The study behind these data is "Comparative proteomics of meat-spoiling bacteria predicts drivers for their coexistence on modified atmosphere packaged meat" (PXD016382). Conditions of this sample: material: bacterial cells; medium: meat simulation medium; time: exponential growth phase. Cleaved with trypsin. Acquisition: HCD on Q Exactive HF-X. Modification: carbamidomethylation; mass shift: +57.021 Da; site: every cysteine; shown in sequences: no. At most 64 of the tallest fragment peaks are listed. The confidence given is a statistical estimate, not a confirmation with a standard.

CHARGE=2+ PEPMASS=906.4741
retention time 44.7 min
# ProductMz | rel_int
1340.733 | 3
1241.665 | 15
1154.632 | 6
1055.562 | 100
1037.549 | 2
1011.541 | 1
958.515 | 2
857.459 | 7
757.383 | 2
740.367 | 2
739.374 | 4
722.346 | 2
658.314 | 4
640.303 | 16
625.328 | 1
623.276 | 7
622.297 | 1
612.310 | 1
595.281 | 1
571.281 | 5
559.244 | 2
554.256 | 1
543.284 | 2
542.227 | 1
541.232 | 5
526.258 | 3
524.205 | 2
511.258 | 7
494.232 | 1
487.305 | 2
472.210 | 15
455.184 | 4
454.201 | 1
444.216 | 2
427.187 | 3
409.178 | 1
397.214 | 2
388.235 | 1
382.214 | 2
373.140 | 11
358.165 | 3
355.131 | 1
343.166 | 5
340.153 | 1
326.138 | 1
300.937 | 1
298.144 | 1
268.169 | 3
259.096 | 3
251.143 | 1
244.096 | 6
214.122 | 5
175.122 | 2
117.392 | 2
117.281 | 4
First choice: VNEEVSVPTPSGEVNVR
Reliability: almost certain, 99%
Chemical formula: C76H126N22O29; Bonds covered: 11 of 16; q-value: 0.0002; Neutral mass: 1810.934 Da
Matched peaks:
1055.562	y10
640.303	b6-H2O
1241.665	y12
472.210	b4
373.140	int(NEE)
857.459	y8
244.096	int(NE)
1154.632	y11
343.166	b3
571.281	b5
214.122	b2
658.314	b6
739.374	b7-H2O
455.184	b4-NH3
358.165	int(EEV)
1340.733	y13
259.096	int(EE)
757.383	b7
1037.549	y10-H2O
958.515	y9
543.284	a5
444.216	a4
487.305	y4
175.122	y1
554.256	b5-NH3
454.201	b4-H2O
388.235	y3
326.138	b3-NH3
355.131	int(NEE-H2O)
340.153	int(EEV-H2O)